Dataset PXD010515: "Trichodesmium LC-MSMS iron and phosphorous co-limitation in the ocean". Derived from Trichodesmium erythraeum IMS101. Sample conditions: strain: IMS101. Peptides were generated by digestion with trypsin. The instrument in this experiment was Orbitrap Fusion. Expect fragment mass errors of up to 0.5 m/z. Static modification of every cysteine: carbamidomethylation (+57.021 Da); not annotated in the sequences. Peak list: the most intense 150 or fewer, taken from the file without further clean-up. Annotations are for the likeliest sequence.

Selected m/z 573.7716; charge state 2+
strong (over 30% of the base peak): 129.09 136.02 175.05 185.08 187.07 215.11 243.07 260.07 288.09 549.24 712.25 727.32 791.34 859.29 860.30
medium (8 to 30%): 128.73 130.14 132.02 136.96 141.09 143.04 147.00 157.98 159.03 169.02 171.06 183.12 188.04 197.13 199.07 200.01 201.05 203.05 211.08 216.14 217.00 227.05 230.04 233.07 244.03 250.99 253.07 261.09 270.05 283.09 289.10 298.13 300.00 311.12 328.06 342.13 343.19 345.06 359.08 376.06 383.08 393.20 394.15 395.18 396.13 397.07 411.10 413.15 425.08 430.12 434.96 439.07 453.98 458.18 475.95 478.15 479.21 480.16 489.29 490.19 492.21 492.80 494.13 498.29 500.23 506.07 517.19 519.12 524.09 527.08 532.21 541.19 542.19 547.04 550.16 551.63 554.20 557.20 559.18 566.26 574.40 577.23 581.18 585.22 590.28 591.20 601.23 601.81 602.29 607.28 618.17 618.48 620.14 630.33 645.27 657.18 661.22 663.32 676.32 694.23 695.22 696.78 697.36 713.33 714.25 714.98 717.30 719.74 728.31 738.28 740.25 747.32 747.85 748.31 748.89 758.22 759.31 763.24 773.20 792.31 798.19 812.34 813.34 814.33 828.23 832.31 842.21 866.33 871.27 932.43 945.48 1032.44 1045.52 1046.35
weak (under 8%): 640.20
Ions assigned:
* 136.02 = imm(Y)
* 159.03 = imm(W)
* 175.05 = y1
* 260.07 = a2
* 270.05 = b2-H2O
* 288.09 = b2
* 395.18 = y3
* 492.21 = y4
* 549.24 = y5
* 550.16 = y5 M+1
* 712.25 = y6
* 713.33 = y6 M+1
* 859.29 = y7
* 860.30 = y7 M+1
* 1045.52 = y8
* 1046.35 = y8 M+1
Best hit: TWFYGPYGR [99%]
Share of listed intensity explained: 23%
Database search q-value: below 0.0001
Source protein: Beta-lactamase class A catalytic domain-containing protein (Tery_2711, Q111C5)
Observed mass: 1145.529 Da
Order not fixed by the main ion series: Y7-G8